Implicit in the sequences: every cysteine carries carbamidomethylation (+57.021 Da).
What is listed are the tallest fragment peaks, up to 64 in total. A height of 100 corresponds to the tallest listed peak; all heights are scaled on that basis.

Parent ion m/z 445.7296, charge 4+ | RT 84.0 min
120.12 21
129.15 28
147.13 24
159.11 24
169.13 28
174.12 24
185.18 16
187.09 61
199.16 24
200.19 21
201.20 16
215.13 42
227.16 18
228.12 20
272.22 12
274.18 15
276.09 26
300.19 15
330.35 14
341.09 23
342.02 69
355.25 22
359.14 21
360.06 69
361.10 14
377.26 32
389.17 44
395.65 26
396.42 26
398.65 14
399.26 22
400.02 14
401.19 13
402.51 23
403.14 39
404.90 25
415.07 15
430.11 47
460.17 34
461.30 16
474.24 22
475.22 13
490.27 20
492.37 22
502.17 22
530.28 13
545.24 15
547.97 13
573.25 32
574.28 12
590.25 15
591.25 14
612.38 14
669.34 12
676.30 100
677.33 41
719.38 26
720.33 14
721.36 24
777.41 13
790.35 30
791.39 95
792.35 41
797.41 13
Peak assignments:
b3 389.17
b5 573.25
y8 790.35
y7 719.38
y8++ 395.65
y1 147.13
b4 502.17
y4-H2O or a4 474.24
y4 492.37
y3 355.25
b2 274.18
y7 isotope 720.33
y10++ 547.97
b5 isotope 574.28
Candidate: ICDIAINW[Trp->Kynurenin]AGGLHHAK
Probability correct: 90%
PTMs: oxidation to kynurenine on W8 | Chemical formula: C78H122N24O22S | Precursor mass error: +0.4 ppm | Intensity explained: 19% | Bonds covered: 10 of 15 | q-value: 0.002 | Species: Mus musculus

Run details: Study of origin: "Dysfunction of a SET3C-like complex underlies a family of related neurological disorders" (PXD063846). Taxonomy: Mus musculus. Peptides were produced with trypsin as the protease. Precursor fragmentation: HCD. Low-resolution MS/MS; allow 0.5 m/z on fragment masses.